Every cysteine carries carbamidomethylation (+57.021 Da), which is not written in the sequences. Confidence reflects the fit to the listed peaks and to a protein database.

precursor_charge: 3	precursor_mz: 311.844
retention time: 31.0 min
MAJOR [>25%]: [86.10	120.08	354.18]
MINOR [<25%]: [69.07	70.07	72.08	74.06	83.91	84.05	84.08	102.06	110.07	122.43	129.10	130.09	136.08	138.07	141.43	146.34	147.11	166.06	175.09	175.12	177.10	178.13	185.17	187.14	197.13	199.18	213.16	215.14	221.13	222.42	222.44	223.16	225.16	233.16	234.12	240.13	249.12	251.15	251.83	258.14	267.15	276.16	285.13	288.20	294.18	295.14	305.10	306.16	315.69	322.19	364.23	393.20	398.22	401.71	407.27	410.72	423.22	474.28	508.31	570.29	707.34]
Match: LLHFFEK (secure)
Chemical formula: C47H68N10O10
Source protein: Aminopeptidase N (PSYICH_LOCUS12942, A0A9P0GJL7)
Precursor neutral mass: 932.510 Da
Labelled peaks: 74.06 y1(2+), 84.05 imm(E-H2O), 84.08 imm(K-NH3), 86.10 imm(L/I), 102.06 imm(E), 110.07 imm(H), 120.08 imm(F), 129.10 y1-H2O, 130.09 y1-NH3, 147.11 y1, 199.18 a2, 223.16 int. LH-CO, 251.15 int. LH, 258.14 y2-H2O, 267.15 int. FF-CO, 276.16 y2, 285.13 int. HF, 295.14 int. FF, 354.18 y5(2+), 364.23 b3, 398.22 int. LHF, 401.71 y6-H2O(2+), 410.72 y6(2+), 423.22 y3, 570.29 y4, 707.34 y5

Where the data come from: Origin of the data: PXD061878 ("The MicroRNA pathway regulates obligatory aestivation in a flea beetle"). Sample organism: Psylliodes chrysocephalus. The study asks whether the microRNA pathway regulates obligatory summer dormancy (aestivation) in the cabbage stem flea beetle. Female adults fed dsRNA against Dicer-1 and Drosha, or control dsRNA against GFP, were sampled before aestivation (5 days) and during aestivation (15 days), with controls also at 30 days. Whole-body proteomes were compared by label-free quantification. The digest was prepared with trypsin. The peptide ions were fragmented by HCD; the mass spectrometer was Q Exactive.